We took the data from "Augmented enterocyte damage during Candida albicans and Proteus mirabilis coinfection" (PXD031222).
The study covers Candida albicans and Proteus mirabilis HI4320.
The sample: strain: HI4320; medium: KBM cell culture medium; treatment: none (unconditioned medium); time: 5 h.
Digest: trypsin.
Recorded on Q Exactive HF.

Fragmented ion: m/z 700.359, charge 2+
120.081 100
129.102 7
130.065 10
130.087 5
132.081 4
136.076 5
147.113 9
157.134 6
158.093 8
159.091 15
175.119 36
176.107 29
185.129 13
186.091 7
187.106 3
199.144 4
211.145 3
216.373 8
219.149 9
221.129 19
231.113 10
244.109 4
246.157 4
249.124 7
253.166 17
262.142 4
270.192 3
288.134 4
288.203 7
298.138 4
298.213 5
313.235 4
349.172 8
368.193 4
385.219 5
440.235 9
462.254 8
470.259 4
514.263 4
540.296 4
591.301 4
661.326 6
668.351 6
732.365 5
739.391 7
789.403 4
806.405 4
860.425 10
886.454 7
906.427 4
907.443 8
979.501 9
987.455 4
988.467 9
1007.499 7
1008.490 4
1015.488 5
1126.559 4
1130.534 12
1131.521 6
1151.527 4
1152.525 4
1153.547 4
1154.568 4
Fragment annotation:
mz,ion
175.119,y1 +R
246.157,y2 +A
540.296,y4 +FF
668.351,y5 +Q
739.391,y6 +A
886.454,y7 +F
1015.488,y8 +E
1130.534,y9 +D
270.192,b2 +LR
385.219,b3 +D
514.263,b4 +E
661.326,b5 +F
732.365,b6 +A
860.425,b7 +Q
1007.499,b8 +F
1154.568,b9 +F
158.093,y1-NH3
253.166,b2-NH3
368.193,b3-NH3
979.501,a8
120.081,Imm-F
Sequence: LRDEFAQFFAR
Conf.: 99%
Modifications: none; Backbone bonds with an ion: 9 of 10; Protein match: Phosphoribosylformylglycinamidine synthase (purL, B4EZW3); Position in protein: 1117-1127; Neutral mass: 1398.703 Da